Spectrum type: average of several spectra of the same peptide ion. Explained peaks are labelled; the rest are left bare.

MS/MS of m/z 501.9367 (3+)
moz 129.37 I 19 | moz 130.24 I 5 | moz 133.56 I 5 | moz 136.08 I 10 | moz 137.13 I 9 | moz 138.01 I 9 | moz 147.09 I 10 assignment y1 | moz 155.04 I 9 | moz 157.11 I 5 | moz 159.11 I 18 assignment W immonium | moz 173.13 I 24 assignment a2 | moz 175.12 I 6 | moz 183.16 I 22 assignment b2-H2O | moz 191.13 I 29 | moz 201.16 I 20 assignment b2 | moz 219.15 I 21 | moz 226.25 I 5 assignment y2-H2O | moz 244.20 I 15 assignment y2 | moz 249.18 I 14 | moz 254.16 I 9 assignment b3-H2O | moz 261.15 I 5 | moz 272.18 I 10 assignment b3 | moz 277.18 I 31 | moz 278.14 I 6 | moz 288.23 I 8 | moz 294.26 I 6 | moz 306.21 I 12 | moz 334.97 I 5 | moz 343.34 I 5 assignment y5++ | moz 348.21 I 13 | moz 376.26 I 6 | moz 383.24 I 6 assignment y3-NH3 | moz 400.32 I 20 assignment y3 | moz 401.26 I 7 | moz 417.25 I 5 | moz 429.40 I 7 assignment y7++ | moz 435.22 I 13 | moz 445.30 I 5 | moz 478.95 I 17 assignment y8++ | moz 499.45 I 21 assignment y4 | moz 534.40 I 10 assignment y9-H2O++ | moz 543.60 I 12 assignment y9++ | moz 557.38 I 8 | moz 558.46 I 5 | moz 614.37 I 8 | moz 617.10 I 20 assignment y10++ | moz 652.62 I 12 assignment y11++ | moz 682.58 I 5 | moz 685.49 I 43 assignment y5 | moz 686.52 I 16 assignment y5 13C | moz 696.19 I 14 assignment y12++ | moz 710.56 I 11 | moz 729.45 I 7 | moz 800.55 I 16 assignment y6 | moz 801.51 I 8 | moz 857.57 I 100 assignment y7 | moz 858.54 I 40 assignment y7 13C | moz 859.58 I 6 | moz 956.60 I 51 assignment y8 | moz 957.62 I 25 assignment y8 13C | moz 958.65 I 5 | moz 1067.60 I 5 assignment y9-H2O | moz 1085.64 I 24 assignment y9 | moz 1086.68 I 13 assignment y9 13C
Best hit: LSAFEVGDWVRPK (0.99)
Modifications: none
Elemental formula: C70H106N18O19
Theoretical neutral mass: 1502.7882 Da
Share of listed intensity explained: 65%
Order taken from the database: none

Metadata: The origin of the sample is Zea mays. Fragmented by HCD. Expect fragment mass errors of up to 0.5 m/z.